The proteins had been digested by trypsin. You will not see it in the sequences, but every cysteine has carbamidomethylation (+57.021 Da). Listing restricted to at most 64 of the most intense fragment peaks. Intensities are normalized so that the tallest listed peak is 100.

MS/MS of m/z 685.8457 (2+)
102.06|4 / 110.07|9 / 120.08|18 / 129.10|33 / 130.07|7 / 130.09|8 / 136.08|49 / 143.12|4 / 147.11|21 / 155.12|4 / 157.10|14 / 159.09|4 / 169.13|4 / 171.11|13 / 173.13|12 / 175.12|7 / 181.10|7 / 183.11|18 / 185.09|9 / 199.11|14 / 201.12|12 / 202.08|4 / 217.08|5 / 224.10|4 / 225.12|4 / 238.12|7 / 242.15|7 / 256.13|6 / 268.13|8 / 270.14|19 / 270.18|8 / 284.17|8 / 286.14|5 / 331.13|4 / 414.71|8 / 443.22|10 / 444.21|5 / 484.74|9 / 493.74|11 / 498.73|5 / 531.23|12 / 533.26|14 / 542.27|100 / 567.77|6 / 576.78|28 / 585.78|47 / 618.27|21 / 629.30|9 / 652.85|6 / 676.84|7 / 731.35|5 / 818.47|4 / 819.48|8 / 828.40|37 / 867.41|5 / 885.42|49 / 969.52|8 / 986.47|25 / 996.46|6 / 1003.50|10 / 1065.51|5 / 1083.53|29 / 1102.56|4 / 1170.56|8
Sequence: LSSPTGPLSSCHK (probable)
PTMs: only the fixed ones | Calculated mass: 1369.6660 Da | Precursor mass error: +7.9 ppm | Protein match: IgGFc-binding protein (FCGBP, Q9Y6R7) | Specificity: one end was not made by the enzyme | Stretches of unproven order: none
Fragment assignments:
102.06|4 ? / 110.07|9 H immonium / 120.08|18 ? / 129.10|33 y_1-H2O / 130.07|7 ? / 130.09|8 y_1-NH3 / 136.08|49 ? / 143.12|4 ? / 147.11|21 y_1 / 155.12|4 ? / 157.10|14 int. SP-CO / 159.09|4 ? / 169.13|4 ? / 171.11|13 int. PT-CO / 173.13|12 a_2 / 175.12|7 ? / 181.10|7 int. PT-H2O / 183.11|18 b_2-H2O / 185.09|9 int. SP / 199.11|14 int. PT / 201.12|12 b_2 / 202.08|4 ? / 217.08|5 ? / 224.10|4 ? / 225.12|4 ? / 238.12|7 int. PTG-H2O / 242.15|7 ? / 256.13|6 int. PTG / 268.13|8 int. SPT-H2O / 270.14|19 b_3-H2O / 270.18|8 ? / 284.17|8 y_2 / 286.14|5 int. SPT / 331.13|4 ? / 414.71|8 y_7 2+ / 443.22|10 y_8 2+ / 444.21|5 y_3 / 484.74|9 y_9-H2O 2+ / 493.74|11 y_9 2+ / 498.73|5 ? / 531.23|12 y_4 / 533.26|14 y_10-H2O 2+ / 542.27|100 y_10 2+ / 567.77|6 ? / 576.78|28 y_11-H2O 2+ / 585.78|47 y_11 2+ / 618.27|21 y_5 / 629.30|9 y_12 2+ / 652.85|6 ? / 676.84|7 prec-H2O 2+ / 731.35|5 y_6 / 818.47|4 ? / 819.48|8 ? / 828.40|37 y_7 / 867.41|5 y_8-H2O / 885.42|49 y_8 / 969.52|8 ? / 986.47|25 y_9 / 996.46|6 ? / 1003.50|10 ? / 1065.51|5 y_10-H2O / 1083.53|29 y_10 / 1102.56|4 ? / 1170.56|8 y_11